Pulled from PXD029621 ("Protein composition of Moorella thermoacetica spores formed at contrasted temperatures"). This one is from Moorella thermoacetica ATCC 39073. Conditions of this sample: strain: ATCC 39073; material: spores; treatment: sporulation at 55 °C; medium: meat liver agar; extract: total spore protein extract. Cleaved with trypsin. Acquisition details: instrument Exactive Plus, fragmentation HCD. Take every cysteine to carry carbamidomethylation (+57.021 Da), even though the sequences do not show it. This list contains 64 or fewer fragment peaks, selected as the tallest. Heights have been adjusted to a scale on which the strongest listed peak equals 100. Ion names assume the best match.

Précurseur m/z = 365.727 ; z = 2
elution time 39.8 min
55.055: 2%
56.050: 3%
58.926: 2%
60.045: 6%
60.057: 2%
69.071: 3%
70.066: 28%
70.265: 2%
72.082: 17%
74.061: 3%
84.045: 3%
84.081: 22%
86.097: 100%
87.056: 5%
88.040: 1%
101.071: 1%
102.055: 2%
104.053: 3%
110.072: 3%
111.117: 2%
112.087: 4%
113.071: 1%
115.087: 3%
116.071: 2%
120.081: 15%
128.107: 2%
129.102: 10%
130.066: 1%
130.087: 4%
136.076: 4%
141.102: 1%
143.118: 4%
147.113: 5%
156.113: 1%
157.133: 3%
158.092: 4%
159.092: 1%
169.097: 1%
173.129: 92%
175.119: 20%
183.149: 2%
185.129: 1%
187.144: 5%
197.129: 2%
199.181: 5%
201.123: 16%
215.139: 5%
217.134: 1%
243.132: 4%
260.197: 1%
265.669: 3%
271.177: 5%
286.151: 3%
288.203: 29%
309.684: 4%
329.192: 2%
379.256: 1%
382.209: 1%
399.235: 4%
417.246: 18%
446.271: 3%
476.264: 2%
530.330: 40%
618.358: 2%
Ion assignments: 147.113 y1 +K; 417.246 y4 +VNG; 530.330 y5 +I; 265.669 y5(2+); 201.123 b2 +TV; 129.102 y1-H2O; 130.087 y1-NH3; 399.235 y4-H2O; 74.061 a1; 173.129 a2; 72.082 Imm-V; 84.081 Imm-K-NH3; 86.097 Imm-L/I; 87.056 Imm-N
Ranking:
1. TVIVNGK, likely